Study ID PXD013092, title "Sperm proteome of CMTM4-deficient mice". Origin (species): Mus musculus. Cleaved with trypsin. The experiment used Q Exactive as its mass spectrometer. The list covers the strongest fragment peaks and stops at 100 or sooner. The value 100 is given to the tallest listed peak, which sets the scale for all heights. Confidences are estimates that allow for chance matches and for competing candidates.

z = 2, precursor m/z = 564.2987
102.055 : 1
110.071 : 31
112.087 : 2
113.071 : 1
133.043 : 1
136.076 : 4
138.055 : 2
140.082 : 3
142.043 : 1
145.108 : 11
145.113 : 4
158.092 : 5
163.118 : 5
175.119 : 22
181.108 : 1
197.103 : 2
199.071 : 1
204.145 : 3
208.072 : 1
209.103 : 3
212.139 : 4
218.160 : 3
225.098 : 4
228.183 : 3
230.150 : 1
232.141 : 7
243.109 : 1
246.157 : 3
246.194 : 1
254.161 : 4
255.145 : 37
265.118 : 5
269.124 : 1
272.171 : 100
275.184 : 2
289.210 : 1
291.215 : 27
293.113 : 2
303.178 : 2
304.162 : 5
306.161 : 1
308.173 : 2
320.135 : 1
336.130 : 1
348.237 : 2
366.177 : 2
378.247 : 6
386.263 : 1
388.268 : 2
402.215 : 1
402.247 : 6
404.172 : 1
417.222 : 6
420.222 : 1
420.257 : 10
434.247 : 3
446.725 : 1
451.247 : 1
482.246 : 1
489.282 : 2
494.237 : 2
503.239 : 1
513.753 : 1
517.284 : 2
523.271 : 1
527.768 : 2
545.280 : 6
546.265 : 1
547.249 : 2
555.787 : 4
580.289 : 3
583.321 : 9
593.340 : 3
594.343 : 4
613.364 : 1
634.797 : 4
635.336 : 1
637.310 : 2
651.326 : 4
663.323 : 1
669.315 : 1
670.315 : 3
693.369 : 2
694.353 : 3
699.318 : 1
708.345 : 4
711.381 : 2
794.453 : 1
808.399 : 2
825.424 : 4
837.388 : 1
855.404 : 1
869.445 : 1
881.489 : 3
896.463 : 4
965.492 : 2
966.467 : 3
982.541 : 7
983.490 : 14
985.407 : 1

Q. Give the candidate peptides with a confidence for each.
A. {"(+144.10)-SANQYEK(+144.10)": 0.99}

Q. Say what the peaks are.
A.
291.215  y1
145.108  cleaved tag
420.257  y2
583.321  y3
232.141  b1
417.222  b3
545.280  b4
402.247  y2-H2O
708.345  b5
896.463  y6
136.076  imm(Y)
555.787  prec-NH3²⁺
825.424  y5
694.353  y4-NH3
204.145  a1
693.369  y4-H2O
517.284  a4
711.381  y4
275.184  a2
303.178  b2
808.399  y5-NH3
102.055  imm(E)
837.388  b6

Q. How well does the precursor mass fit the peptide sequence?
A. A theoretical m/z of 564.3004 puts the error at -3.0 ppm.

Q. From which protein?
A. Protein Flattop (Cfap126, Q6P8X9), residues 6 to 12.

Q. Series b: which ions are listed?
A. b1, b2, b3, b4, b5 and b6.